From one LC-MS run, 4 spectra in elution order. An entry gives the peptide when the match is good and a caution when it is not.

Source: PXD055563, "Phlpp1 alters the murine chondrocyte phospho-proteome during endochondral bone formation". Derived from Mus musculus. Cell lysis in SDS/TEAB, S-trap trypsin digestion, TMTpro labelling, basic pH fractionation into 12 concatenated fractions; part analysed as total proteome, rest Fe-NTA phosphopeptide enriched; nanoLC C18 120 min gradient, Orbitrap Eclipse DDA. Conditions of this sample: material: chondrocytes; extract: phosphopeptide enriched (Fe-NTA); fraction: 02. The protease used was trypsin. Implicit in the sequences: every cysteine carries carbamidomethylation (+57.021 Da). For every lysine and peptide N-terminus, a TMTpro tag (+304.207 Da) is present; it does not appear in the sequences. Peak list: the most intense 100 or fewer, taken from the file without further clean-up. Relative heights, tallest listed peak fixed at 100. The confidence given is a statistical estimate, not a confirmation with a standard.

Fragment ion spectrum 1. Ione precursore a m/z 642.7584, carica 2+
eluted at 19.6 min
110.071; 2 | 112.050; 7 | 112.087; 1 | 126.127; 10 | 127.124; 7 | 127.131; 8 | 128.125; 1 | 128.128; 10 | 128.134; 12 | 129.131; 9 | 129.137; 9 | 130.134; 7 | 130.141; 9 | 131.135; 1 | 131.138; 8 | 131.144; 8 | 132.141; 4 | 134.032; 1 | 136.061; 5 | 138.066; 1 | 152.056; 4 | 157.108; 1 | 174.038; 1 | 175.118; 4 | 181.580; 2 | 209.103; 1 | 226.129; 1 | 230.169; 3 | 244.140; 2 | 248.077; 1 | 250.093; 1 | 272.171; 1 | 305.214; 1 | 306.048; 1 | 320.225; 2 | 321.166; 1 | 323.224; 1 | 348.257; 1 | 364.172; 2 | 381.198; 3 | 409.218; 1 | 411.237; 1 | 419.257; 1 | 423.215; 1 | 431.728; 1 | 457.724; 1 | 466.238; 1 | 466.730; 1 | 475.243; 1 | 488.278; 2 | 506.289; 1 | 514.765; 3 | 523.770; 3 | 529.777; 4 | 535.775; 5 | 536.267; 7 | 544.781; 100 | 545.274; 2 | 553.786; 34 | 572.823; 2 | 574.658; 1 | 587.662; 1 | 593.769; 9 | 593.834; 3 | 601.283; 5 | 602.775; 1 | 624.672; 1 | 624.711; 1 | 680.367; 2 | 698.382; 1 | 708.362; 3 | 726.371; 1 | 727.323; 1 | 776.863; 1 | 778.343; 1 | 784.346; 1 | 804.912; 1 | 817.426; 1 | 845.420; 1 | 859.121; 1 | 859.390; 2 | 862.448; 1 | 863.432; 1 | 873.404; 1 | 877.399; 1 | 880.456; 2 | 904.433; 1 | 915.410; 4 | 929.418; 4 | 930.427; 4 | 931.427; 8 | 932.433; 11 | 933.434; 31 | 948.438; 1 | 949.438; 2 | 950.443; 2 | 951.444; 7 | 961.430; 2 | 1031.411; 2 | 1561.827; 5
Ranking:
1) GGS(ph)GYHS(ph)R, 90%
Matched intensity: 31% | Organism: Mus musculus | Order not fixed by the main ion series: G1-G2, S3-S7
Fragment assignments: 110.071 = H immonium | 112.087 = R-NH3 immonium | 126.127 = reporter ion | 127.124 = reporter ion | 127.131 = reporter ion | 128.125 = reporter ion | 128.128 = reporter ion | 128.134 = reporter ion | 129.131 = reporter ion | 129.137 = reporter ion | 130.134 = reporter ion | 130.141 = reporter ion | 131.135 = reporter ion | 131.138 = reporter ion | 131.144 = reporter ion | 132.141 = reporter ion | 157.108 = y1-H2O | 175.118 = y1 | 244.140 = y2-H3PO4 | 305.214 = cleaved tag | 381.198 = y3-H3PO4 | 419.257 = b2 | 423.215 = b6-H3PO4 2+ | 488.278 = b3-H3PO4 | 593.769 = prec-H3PO4 2+ | 601.283 = y5-H3PO4 | 708.362 = b5-H3PO4 | 845.420 = b6-H3PO4

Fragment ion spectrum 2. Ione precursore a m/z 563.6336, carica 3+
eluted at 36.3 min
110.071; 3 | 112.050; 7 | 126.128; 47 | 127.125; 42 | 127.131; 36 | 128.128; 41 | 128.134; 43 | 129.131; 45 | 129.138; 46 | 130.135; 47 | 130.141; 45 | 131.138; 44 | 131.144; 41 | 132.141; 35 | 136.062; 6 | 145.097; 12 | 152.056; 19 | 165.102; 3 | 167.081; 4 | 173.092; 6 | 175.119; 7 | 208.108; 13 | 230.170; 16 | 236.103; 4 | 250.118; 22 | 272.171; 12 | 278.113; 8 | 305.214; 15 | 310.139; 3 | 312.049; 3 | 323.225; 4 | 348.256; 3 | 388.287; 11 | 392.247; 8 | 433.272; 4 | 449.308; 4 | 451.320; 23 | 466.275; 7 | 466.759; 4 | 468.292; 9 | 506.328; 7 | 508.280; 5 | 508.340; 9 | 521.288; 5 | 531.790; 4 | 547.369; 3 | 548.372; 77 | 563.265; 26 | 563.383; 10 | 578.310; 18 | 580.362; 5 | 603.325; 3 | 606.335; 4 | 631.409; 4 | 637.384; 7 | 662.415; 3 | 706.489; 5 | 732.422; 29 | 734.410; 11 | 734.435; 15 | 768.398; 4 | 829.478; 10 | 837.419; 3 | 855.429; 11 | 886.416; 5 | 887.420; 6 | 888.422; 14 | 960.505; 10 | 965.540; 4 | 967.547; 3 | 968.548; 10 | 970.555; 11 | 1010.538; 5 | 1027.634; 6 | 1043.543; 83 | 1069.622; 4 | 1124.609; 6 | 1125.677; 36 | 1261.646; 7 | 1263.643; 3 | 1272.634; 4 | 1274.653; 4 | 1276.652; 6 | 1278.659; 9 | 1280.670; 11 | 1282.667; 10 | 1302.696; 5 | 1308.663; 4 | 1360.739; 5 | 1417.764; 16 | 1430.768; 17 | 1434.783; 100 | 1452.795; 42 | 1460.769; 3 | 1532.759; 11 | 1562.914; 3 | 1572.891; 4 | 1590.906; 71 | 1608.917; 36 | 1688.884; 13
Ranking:
1) SEGRPET(ph)PK, 99%
Matched intensity: 48% | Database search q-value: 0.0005 | Organism: Mus musculus | Order not fixed by the main ion series: P5-E6
Fragment assignments: 126.128 = reporter ion | 127.125 = reporter ion | 127.131 = reporter ion | 128.128 = reporter ion | 128.134 = reporter ion | 129.131 = reporter ion | 129.138 = reporter ion | 130.135 = reporter ion | 130.141 = reporter ion | 131.138 = reporter ion | 131.144 = reporter ion | 132.141 = reporter ion | 305.214 = cleaved tag | 392.247 = b1 | 451.320 = y1 | 521.288 = b2 | 548.372 = y2 | 578.310 = b3 | 631.409 = y3-H3PO4 | 734.410 = b4 | 960.505 = b6 | 1043.543 = b7-H3PO4 | 1688.884 = prec

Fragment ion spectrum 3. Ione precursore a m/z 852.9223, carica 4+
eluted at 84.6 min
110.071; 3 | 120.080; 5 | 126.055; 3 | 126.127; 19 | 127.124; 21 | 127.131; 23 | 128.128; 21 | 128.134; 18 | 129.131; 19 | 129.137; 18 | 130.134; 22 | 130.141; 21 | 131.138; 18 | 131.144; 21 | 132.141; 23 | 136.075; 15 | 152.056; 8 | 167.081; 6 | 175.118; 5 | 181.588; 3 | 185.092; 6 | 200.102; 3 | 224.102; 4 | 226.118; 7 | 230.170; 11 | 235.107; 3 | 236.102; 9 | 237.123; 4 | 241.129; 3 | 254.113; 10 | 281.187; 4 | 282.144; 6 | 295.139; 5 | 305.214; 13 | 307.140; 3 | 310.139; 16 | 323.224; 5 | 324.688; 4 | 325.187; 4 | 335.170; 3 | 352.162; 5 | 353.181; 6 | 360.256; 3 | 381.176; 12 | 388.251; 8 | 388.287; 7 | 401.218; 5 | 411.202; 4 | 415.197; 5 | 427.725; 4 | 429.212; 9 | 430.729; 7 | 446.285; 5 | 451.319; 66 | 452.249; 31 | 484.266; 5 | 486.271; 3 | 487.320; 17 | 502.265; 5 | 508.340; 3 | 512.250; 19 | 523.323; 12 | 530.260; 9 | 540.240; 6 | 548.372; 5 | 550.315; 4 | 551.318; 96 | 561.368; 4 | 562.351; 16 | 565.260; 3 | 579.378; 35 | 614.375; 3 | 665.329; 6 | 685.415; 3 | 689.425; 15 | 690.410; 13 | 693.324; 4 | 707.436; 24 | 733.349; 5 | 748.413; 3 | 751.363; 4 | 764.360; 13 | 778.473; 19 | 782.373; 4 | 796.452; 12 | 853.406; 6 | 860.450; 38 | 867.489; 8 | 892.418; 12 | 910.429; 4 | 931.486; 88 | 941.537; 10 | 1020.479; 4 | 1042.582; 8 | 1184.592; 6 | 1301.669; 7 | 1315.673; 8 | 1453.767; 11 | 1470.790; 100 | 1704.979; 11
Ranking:
1) M(ox)VPPDAPSSVSTGS(ph)PQPPSFTYAQQK, 70%
2) M(ox)VPPDAPSSVS(ph)TGSPQPPSFTYAQQK, 15%
3) M(ox)VPPDAPSSVST(ph)GSPQPPSFTYAQQK, 5%
The fragments leave the site open.
Organism: Mus musculus
Fragment assignments for the leading candidate: 120.080 = F immonium | 126.127 = reporter ion | 127.124 = reporter ion | 127.131 = reporter ion | 128.128 = reporter ion | 128.134 = reporter ion | 129.131 = reporter ion | 129.137 = reporter ion | 130.134 = reporter ion | 130.141 = reporter ion | 131.138 = reporter ion | 131.144 = reporter ion | 132.141 = reporter ion | 136.075 = Y immonium | 167.081 = internal-PS-H2O | 185.092 = internal-PS | 200.102 = internal-AQ | 226.118 = internal-PQ | 235.107 = internal-SF | 282.144 = internal-PPS | 305.214 = cleaved tag | 310.139 = internal-PPD | 381.176 = internal-PPDA | 429.212 = internal-PPSF | 451.319 = y1 | 452.249 = b1 | 487.320 = b2-CH4SO | 523.323 = a2 | 530.260 = internal-PPSFT | 551.318 = b2 | 561.368 = y2-H2O | 562.351 = y2-NH3 | 565.260 = internal-PPDAPS | 579.378 = y2 | 689.425 = y3-H2O | 690.410 = y3-NH3 | 693.324 = internal-PPSFTY | 707.436 = y3 | 778.473 = y4 | 796.452 = b5-CH4SO | 860.450 = b5 | 867.489 = b6-CH4SO | 931.486 = b6 | 941.537 = y5 | 1042.582 = y6 | 1184.592 = b9-H2O | 1301.669 = b10 | 1453.767 = y10-NH3 | 1470.790 = y10

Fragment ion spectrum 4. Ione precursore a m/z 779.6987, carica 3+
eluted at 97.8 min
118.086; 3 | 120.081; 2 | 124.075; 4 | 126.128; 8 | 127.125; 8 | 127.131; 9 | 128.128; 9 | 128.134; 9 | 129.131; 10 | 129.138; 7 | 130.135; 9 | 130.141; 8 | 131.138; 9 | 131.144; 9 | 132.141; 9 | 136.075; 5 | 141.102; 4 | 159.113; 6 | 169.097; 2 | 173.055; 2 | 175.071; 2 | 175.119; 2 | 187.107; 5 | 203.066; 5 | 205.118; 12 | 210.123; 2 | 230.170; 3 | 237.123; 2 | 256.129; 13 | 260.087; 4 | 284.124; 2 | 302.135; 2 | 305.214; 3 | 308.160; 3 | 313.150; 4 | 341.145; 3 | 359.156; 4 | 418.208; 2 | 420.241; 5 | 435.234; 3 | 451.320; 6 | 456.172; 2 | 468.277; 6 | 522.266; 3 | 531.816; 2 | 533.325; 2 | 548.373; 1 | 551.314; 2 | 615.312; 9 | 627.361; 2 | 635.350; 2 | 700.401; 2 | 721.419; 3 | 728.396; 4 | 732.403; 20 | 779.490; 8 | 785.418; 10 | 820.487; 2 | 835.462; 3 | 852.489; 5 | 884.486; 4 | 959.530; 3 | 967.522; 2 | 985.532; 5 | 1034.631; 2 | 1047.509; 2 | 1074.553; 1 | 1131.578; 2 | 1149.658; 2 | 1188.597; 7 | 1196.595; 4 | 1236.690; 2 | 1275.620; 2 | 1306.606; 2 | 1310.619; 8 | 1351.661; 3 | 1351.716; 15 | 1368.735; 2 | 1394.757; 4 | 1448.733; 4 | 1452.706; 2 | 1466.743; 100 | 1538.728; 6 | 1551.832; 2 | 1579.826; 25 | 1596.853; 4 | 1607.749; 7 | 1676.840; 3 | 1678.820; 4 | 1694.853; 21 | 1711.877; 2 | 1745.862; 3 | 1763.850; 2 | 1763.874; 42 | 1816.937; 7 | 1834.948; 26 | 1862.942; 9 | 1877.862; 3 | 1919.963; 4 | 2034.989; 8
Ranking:
1) DLYRPLSSDDLDS(ph)VGDSV, 90%
2) DLYRPLSSDDLDSVGDS(ph)V, 5%
The fragments leave the site open.
Matched intensity: 61% | Organism: Mus musculus | Order not fixed by the main ion series: Y3-R4, P5-L6, S13-D16
Fragment assignments for the leading candidate: 118.086 = y1 | 126.128 = reporter ion | 127.125 = reporter ion | 127.131 = reporter ion | 128.128 = reporter ion | 128.134 = reporter ion | 129.131 = reporter ion | 129.138 = reporter ion | 130.135 = reporter ion | 130.141 = reporter ion | 131.138 = reporter ion | 131.144 = reporter ion | 132.141 = reporter ion | 136.075 = Y immonium | 173.055 = internal-GD | 175.071 = internal-SS | 187.107 = y2-H2O | 203.066 = internal-SD | 205.118 = y2 | 260.087 = internal-GDS | 302.135 = y3-H2O | 305.214 = cleaved tag | 359.156 = y4-H2O | 420.241 = b1 | 531.816 = b6 2+ | 533.325 = b2 | 835.462 = b4-NH3 | 852.489 = b4 | 1149.658 = b7 | 1236.690 = b8 | 1351.716 = b9 | 1448.733 = b10-H2O | 1466.743 = b10 | 1551.832 = a11 | 1579.826 = b11 | 1676.840 = b12-H2O | 1694.853 = b12 | 1763.874 = b13-H3PO4 | 1862.942 = b14-H3PO4 | 1919.963 = b15-H3PO4 | 2034.989 = b16-H3PO4